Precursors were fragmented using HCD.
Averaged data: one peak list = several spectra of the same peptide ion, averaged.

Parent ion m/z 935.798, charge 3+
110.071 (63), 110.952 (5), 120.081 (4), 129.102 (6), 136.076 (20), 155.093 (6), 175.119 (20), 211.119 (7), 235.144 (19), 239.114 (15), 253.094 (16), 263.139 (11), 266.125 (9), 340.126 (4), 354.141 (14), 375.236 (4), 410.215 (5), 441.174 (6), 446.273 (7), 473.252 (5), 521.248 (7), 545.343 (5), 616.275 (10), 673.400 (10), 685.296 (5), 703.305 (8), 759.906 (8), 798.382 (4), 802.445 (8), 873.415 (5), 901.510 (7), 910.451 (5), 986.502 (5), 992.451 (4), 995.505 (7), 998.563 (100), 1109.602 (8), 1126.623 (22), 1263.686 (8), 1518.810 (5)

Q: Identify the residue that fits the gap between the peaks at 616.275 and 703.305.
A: That is a gap of 87.030, so it matches serine (S) (residue mass 87.032).

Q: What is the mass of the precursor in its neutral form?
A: With 1.00728 as the proton mass, (m/z − 1.00728) × 3 = 2804.372 Da.

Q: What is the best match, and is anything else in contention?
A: VYTHDSIGLGEDGPTHQPVEQVASLR
Reliability: 0.99
Runners-up: -

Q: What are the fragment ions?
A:
175.119  y1
375.236  y3
446.273  y4
545.343  y5
673.400  y6
802.445  y7
901.510  y8
998.563  y9
1126.623  y10
1263.686  y11
1518.810  y14
759.906  y14++
910.451  y17++
995.505  y19++
263.139  b2
616.275  b5
703.305  b6
873.415  b8
986.502  b9
1109.602  y10-NH3
685.296  b6-H2O
798.382  b7-H2O
235.144  a2
211.119  int(TH-CO)
239.114  int(TH)
253.094  int(HD)
266.125  int(HQ)
340.126  int(HDS)
354.141  int(THD)
441.174  int(THDS)
110.071  imm. H
136.076  imm. Y